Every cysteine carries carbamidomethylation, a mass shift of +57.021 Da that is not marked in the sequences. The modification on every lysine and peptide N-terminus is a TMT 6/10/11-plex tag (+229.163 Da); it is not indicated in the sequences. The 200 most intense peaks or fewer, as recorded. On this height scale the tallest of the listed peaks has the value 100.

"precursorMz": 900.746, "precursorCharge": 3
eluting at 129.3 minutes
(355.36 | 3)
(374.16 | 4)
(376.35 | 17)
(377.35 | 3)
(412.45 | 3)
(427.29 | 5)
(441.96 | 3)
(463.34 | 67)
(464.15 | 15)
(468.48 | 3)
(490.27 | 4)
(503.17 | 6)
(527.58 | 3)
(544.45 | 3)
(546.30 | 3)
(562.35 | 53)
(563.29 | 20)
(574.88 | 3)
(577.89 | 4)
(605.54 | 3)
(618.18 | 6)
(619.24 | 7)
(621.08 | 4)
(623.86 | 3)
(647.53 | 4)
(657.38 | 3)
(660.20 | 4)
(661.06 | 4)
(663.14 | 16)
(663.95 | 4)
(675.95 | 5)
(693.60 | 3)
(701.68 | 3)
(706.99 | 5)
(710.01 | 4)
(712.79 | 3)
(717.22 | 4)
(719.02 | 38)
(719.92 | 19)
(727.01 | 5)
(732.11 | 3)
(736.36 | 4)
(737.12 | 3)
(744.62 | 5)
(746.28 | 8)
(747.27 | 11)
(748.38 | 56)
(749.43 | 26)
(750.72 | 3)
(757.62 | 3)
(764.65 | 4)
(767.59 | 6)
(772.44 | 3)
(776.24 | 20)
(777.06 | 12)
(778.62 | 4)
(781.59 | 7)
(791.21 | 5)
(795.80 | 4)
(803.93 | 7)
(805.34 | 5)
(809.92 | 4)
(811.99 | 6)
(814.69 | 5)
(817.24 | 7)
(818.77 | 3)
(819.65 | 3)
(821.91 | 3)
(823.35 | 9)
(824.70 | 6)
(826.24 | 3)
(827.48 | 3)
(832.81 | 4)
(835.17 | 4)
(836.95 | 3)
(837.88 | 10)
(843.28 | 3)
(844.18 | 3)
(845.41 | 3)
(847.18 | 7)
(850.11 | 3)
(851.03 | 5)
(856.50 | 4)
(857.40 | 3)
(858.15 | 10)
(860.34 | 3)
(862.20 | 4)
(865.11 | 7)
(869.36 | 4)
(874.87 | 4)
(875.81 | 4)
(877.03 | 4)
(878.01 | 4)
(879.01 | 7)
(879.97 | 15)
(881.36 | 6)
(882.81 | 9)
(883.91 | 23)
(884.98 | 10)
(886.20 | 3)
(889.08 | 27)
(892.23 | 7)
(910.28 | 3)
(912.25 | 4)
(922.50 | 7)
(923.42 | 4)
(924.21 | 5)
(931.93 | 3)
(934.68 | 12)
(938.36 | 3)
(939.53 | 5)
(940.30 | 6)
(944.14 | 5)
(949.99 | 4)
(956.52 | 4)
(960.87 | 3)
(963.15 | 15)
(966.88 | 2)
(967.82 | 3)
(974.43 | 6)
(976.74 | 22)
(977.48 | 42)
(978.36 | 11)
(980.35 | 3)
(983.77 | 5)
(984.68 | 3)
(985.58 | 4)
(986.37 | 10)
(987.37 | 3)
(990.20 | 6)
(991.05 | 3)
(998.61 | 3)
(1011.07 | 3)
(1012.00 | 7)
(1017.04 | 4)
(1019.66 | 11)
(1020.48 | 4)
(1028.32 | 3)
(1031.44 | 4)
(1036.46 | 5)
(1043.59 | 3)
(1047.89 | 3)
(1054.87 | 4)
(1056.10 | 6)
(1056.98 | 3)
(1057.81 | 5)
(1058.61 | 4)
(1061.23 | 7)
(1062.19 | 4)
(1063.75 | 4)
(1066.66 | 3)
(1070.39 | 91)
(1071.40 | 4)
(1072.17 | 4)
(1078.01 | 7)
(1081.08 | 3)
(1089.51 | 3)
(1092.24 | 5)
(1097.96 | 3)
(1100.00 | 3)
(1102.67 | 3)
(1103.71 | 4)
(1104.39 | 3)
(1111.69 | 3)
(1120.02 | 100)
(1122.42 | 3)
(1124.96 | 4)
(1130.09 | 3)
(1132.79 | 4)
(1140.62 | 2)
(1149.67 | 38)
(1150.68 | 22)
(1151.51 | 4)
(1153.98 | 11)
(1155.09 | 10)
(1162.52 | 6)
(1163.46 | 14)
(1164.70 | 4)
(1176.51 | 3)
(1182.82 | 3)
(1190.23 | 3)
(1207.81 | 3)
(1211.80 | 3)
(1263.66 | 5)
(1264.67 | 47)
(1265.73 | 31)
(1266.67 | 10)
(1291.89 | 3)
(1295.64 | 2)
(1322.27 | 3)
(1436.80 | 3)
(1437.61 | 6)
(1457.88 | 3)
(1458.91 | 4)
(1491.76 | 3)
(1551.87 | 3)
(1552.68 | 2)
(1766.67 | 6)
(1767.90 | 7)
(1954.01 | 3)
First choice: SCSVCYYDPEM[+15.9949]EWWVSK
Probability: 99%
Bonds covered: 10 of 16
Protein's organism: Paratrimastix pyriformis
Observed mass: 2699.216 Da
Order taken from the database: S1-V4, P9-E12
Ions assigned:
y1	376.35
y2	463.34
y3	562.35
y4	748.38
y5	934.68
y9	1436.80
y9++	719.02
y10++	776.24
y11++	858.15
y13++	1019.66
b4	663.14
b5	823.35
b6	986.37
b7	1149.67
b8	1264.67
b12	1766.67
b12++	883.91
b13++	976.74
b14++	1070.39
b16++	1163.46
b16-H2O++	1153.98
y1 iso1	377.35
y2 iso1	464.15
y3 iso1	563.29
b4 iso1	663.95
y4 iso1	749.43
b6 iso1	987.37
b7 iso1	1150.68
b8 iso1	1265.73

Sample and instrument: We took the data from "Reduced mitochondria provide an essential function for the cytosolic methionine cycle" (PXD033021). The sample comes from Paratrimastix pyriformis. Sample details: material: cells; tmt channels: differential centrifugation subcellular fractions (LOPIT). Proteins were subjected to digestion with trypsin. Instrument used: Orbitrap Fusion. Fragmentation used: CID. The fragment scans are low resolution (about ±0.5 m/z).